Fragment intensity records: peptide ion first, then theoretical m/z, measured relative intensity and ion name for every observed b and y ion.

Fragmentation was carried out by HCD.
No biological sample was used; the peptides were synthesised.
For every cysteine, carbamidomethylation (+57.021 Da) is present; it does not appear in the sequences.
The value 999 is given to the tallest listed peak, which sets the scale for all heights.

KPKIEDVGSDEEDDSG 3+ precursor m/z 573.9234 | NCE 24
163.071 290 y2
226.155 30 b2
278.098 30 y3
356.205 30 b6++
393.125 10 y4
405.740 80 b7++
434.250 20 b8++
467.334 20 b4
477.766 40 b9++
535.280 190 b10++
596.377 20 b5
599.801 310 b11++
664.322 330 b12++
711.404 40 b6
721.836 320 b13++
779.349 999 b14++
810.472 60 b7
822.865 90 b15++
867.493 20 b8
954.525 20 b9
1069.552 20 b10
1198.595 10 b11

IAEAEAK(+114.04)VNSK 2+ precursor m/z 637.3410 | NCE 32
147.113 120 y1
185.128 889 b2
234.145 150 y2
314.171 460 b3
348.188 390 y3
380.719 80 y6++
385.208 130 b4
445.241 30 y7++
447.256 440 y4
480.759 140 y8++
514.251 100 b5
545.280 90 y9++
580.799 190 y10++
585.288 50 b6
689.394 460 y5
760.431 879 y6
827.426 60 b7
889.474 859 y7
926.494 30 b8
960.511 999 y8
1089.553 829 y9
1160.591 450 y10

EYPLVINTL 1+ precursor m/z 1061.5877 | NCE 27
293.113 100 b2
390.166 210 b3
503.250 460 b4
602.318 999 b5
715.403 390 b6
769.482 749 y7
829.445 100 b7
930.493 90 b8

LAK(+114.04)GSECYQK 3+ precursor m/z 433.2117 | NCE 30
147.113 350 y1
185.128 330 b2
275.171 220 y2
299.636 50 y4++
427.266 130 b3
438.235 480 y3
557.253 380 y8++
571.320 80 b5
598.265 759 y4
700.362 50 b6
727.308 240 y5
814.340 220 y6
860.393 50 b7
871.361 999 y7

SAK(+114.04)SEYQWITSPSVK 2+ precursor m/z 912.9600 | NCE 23
147.113 80 y1
246.181 40 y2
401.214 839 b3
430.266 619 y4
488.246 160 b4
517.298 410 y5
617.289 230 b5
618.346 639 y6
731.430 390 y7
780.352 220 b6
833.925 959 y13++
839.907 40 b14++
869.444 120 y14++
908.411 290 b7
917.509 490 y8
1045.568 360 y9
1094.490 280 b8
1207.574 400 b9
1208.631 519 y10
1308.622 230 b10
1337.674 310 y11
1395.654 280 b11
1424.706 999 y12